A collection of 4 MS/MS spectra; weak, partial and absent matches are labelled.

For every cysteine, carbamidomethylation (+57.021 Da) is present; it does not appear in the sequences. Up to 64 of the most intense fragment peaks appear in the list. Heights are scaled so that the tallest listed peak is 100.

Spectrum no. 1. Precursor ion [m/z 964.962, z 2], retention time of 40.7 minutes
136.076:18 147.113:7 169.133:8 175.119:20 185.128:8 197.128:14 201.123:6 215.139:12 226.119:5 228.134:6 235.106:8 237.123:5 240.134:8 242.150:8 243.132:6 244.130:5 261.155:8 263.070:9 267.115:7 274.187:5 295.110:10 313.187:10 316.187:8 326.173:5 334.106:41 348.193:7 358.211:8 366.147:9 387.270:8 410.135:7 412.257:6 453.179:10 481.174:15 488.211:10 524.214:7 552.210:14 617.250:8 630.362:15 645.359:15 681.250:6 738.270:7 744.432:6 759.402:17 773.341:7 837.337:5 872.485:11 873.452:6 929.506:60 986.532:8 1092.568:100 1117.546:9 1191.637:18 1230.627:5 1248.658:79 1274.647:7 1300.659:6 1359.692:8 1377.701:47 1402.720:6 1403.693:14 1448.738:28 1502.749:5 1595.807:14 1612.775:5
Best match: ADM[Oxidation]FAEGVYGLENEIVR, probability 0.75; alternatively another sequence or form, probability 0.25
Matched peaks: 1092.57 -> y9, 1248.66 -> y11, 929.51 -> y8, 1377.70 -> y12, 334.11 -> b3, 1448.74 -> y13, 175.12 -> y1, 136.08 -> imm(Y), 1191.64 -> y10, 759.40 -> y6, 630.36 -> y5, 481.17 -> b4, 552.21 -> b5, 1595.81 -> y14, 215.14 -> int LE-28, 872.49 -> y7, 488.21 -> b5-64, 453.18 -> a4, 295.11 -> int M[Oxidation]F, 366.15 -> int M[Oxidation]FA, 263.07 -> int DM[Oxidation], 1359.69 -> y12-18, 387.27 -> y3, 410.14 -> int DM[Oxidation]F, 738.27 -> b7, 267.12 -> int M[Oxidation]F-28, 524.21 -> a5, 773.34 -> b8-64, 243.13 -> int LE, 681.25 -> b6, 837.34 -> b8, 274.19 -> y2

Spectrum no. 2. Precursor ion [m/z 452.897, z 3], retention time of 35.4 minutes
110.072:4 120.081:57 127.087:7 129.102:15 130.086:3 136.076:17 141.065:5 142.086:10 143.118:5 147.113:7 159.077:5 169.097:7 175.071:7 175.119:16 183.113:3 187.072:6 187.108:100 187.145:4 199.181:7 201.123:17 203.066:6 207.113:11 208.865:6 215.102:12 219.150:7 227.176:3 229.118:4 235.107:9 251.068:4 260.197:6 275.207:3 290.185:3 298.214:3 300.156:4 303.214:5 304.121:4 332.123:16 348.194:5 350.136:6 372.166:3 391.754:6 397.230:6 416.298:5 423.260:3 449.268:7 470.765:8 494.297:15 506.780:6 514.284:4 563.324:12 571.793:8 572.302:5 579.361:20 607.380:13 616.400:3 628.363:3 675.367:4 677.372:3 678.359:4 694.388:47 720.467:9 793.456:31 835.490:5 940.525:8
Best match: DVDSFVDYLKR, probability 0.75; alternatively another sequence or form, probability 0.25
Matched peaks: 187.11 -> a2, 120.08 -> imm(F), 694.39 -> y5, 793.46 -> y6, 579.36 -> y4, 136.08 -> imm(Y), 175.12 -> y1, 332.12 -> int DSF-18, 215.10 -> b2, 207.11 -> int SF-28, 235.11 -> int SF, 470.77 -> y7^2, 571.79 -> y9^2, 940.53 -> y7, 175.07 -> int DS-28, 397.23 -> y6^2, 350.14 -> int DSF, 203.07 -> int DS, 416.30 -> y3, 303.21 -> y2, 514.28 -> y8^2, 290.19 -> y4^2

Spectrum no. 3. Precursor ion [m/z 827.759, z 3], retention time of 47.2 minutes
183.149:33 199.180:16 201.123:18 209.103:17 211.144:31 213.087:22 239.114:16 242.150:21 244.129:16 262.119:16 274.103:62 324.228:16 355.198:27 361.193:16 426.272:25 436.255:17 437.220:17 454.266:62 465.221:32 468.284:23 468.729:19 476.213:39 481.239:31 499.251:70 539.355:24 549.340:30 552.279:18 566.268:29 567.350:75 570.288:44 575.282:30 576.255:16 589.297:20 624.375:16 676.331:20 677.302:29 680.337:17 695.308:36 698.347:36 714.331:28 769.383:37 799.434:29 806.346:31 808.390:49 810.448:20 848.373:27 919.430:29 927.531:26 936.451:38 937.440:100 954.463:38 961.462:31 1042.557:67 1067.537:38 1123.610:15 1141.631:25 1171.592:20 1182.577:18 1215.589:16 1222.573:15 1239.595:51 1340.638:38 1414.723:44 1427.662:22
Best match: VGSPLIGGFVDVTGDLQGAQAHTEL, probability 0.75; alternatively another sequence or form, probability 0.25
Matched peaks: 937.44 -> y9-17, 567.35 -> b6, 499.25 -> y4, 1042.56 -> b11, 274.10 -> int TGD, 454.27 -> b5, 1239.60 -> y12, 808.39 -> y8-18, 1414.72 -> b15, 570.29 -> y5, 954.46 -> y9, 936.45 -> y9-18, 1340.64 -> y13, 1067.54 -> y10, 769.38 -> y7, 698.35 -> y6, 183.15 -> int PL-28, 211.14 -> int PL, 481.24 -> y4-18, 549.34 -> b6-18, 355.20 -> int GSPL, 927.53 -> b10, 1141.63 -> b12, 426.27 -> a5, 539.36 -> a6, 242.15 -> int LQ, 810.45 -> b9-18, 468.73 -> y9-18^2, 1182.58 -> y11, 201.12 -> int VT, 552.28 -> y5-18, 209.10 -> int AH, 680.34 -> y6-18, 436.26 -> b5-18, 262.12 -> int GGF, 244.13 -> b3, 324.23 -> int PLI, 624.38 -> b7, 239.11 -> int HT, 1222.57 -> y12-17, 1123.61 -> b12-18

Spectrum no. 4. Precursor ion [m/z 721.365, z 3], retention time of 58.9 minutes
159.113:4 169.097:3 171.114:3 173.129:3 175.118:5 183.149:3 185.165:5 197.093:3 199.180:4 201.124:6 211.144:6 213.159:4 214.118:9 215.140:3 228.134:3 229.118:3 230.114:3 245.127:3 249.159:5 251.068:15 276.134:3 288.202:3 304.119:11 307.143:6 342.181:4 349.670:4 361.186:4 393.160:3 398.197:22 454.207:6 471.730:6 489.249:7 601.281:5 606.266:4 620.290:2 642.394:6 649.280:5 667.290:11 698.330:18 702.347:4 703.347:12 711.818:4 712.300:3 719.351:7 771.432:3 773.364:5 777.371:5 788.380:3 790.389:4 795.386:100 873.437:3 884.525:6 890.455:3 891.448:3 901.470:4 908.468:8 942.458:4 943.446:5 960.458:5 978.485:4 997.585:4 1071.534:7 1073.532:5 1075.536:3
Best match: VNFM[Oxidation]NLATALYIPPFFCK, probability 0.75; alternatively another sequence or form, probability 0.25
Matched peaks: 795.39 -> y6, 398.20 -> y6^2, 698.33 -> y5, 214.12 -> b2, 908.47 -> y7, 489.25 -> int PPFF, 1071.53 -> y8, 454.21 -> y3, 307.14 -> y2, 211.14 -> int IP, 960.46 -> b9-18, 649.28 -> int PPFFC, 601.28 -> y4, 349.67 -> y5^2, 342.18 -> int PPF, 361.19 -> b3, 245.13 -> int PF, 228.13 -> int NL, 891.45 -> y7-17, 788.38 -> b7-18, 183.15 -> int IP-28, 197.09 -> b2-17

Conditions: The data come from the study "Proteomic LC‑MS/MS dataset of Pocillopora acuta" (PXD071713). The biological source of the sample is Pocillopora acuta. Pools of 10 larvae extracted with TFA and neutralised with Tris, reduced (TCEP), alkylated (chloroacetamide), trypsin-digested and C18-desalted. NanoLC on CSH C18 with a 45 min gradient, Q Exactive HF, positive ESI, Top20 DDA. Sample conditions: material: whole larvae (pool of 10); time: stage 4 settler. The protease used was trypsin. MS instrument: Q Exactive HF | fragmentation: HCD.